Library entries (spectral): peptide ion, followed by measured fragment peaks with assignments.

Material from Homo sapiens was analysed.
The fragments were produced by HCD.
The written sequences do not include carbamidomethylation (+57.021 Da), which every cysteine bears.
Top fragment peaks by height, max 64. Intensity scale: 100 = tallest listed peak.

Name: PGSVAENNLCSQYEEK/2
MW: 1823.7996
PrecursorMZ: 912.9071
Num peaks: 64
101.071 11 Imm-Q
110.071 15
120.081 31
127.087 11 a(2)
129.102 59 y(1)-H2O
133.061 10
136.075 100 Imm-Y
136.084 8
137.117 65
138.055 9
143.117 8
147.112 22 y(1)
155.081 24 b(2)
155.127 10
157.097 8
171.077 10
175.118 13
184.108 11
185.092 8
212.103 84
224.102 36 b(3)-H2O
226.118 9
229.092 9 internal-NN
229.115 8
242.114 57 b(3)
250.118 9
252.179 8
258.144 25 y(2)-H2O
276.155 10 y(2)
278.114 12
279.097 12
283.144 9
295.177 21
296.123 10
299.134 10
313.186 34
323.171 26 b(4)-H2O
330.145 8
375.166 11
384.226 8 a(5)
387.186 12 y(3)-H2O
394.205 8 b(5)-H2O
405.199 9 y(3)
412.222 10 b(5)
434.205 12
462.199 8
490.190 29
507.219 49
568.258 24 y(4)
577.224 24
594.244 11
673.323 9
769.356 9 b(8)
783.353 25 y(6)
806.458 13
882.426 11 b(9)
904.425 9
914.972 9
915.434 9
943.378 31 y(7)
1181.505 9
1284.547 13 y(10)
1413.595 8 y(11)
1484.620 20 y(12)
Confidence: 0.99

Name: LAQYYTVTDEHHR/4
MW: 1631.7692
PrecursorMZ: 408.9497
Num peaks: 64
147.113 6
157.134 16 a(2)
171.076 6
173.128 74 internal-TV-CO
175.119 51 y(1)
183.076 5
185.128 19 b(2)
200.103 19 internal-AQ
201.123 19 internal-TV
213.086 4
216.117 6
217.082 7 internal-TD
219.993 5
225.100 4
225.122 7 y(3)^2
246.123 5
247.107 7
264.133 6
280.637 22 y(4)-H2O^2
289.642 15 y(4)^2
312.178 43 y(2)
313.187 56 b(3)
327.131 5 internal-YY
347.155 18 y(5)^2
386.527 7
388.195 14
388.674 8 y(6)-H2O^2
396.218 6
397.680 100 y(6)^2
418.396 5
424.091 19
424.678 6
430.388 5
430.574 5
433.204 14
447.210 37 y(7)^2
447.386 17
447.530 25
448.254 18 a(4)
449.236 36 y(3)
451.391 7
453.680 5
463.751 6
471.547 6
471.881 8
472.210 12
476.250 22 b(4)
484.858 5
488.730 25 y(8)-H2O^2
493.061 4
497.734 24 y(8)^2
507.434 5
514.442 7
560.268 7 y(4)-H2O
560.765 26
570.264 21 y(9)-H2O^2
578.282 43 y(4)
579.277 13
651.796 19 y(10)-H2O^2
693.301 43 y(5)
707.315 14
794.353 97 y(6)
1575.457 4
1575.887 7
Confidence: 0.99

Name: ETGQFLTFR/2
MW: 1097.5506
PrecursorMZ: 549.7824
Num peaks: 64
140.070 14
147.113 4
158.081 6
169.061 5
172.071 4
175.119 22 y(1)
183.113 4
185.092 17
186.087 28 internal-GQ
195.076 17
200.139 5
203.102 13 a(2)
213.087 14 b(2)-H2O
216.097 4
224.102 4
228.134 13
231.094 6 b(2)
234.123 13
243.109 4
258.108 4
262.118 7
269.124 6 internal-TGQ-H2O
287.134 28 internal-TGQ
305.163 5 y(2)-NH3
322.187 19 y(2)
329.145 3
370.171 6
374.214 4
375.202 7
380.155 5
397.220 6 y(6)-H2O^2
398.167 25 b(4)-H2O
406.207 4 y(3)-NH3
423.234 71 y(3)
445.251 7
500.212 9
516.288 12
518.305 4 y(4)-H2O
523.266 4
536.319 67 y(4)
545.237 16 b(5)-H2O
565.316 4
603.320 32
615.358 8
636.347 4
658.334 6
683.387 100 y(5)
695.297 4
699.340 4
702.396 6
714.432 6
744.397 10
760.421 15
794.422 11 y(6)-NH3
811.447 11 y(6)
812.437 6
815.434 7
816.434 10
851.440 12 y(7)-NH3
868.467 62 y(7)
873.509 11
928.520 4
957.478 4
969.520 6 y(8)
Confidence: 0.99

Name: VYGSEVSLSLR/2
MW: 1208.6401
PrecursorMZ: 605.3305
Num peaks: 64
101.072 2
104.054 2
120.081 6
129.103 3
136.076 91 Imm-Y
143.119 1
145.061 2 internal-GS
147.113 3
158.093 2 y(1)-NH3
169.098 2
173.129 5 internal-SL-CO
175.120 11 y(1)
193.098 2 internal-YG-CO
199.072 2 internal-SE-H2O
199.181 3
201.124 5 internal-SL
212.103 3
217.082 3 internal-SE
221.093 6 internal-YG
235.145 97 a(2)
248.161 2
249.089 2
256.093 3 internal-GSE-H2O
263.140 25 b(2)
266.115 2
274.104 3 internal-GSE
283.141 2
288.204 3 y(2)
290.112 2
308.125 3 internal-YGS
316.151 2 internal-SEV
320.162 8 b(3)
341.219 3
355.162 2
358.211 2 y(3)-NH3
373.172 2 internal-GSEV
375.237 7 y(3)
389.180 2 b(4)-H2O
407.193 2 b(4)
419.158 4
436.748 3 y(8)-H2O^2
437.168 3 internal-YGSE
451.763 2
465.259 2 y(9)-H2O^2
488.322 6 y(4)
490.231 1
491.212 1
492.295 3
508.240 2 a(5)
518.226 3 b(5)-H2O
536.236 2 b(5)
546.789 2 y(10)-H2O^2
547.295 2 y(10)-H2O^2 M+1
555.795 2 y(10)^2
575.353 31 y(5)
580.350 2
674.422 25 y(6)
771.475 3
803.465 14 y(7)
886.530 2
890.498 15 y(8)
929.509 6 y(9)-H2O
947.519 100 y(9)
1110.583 14 y(10)
Confidence: 0.99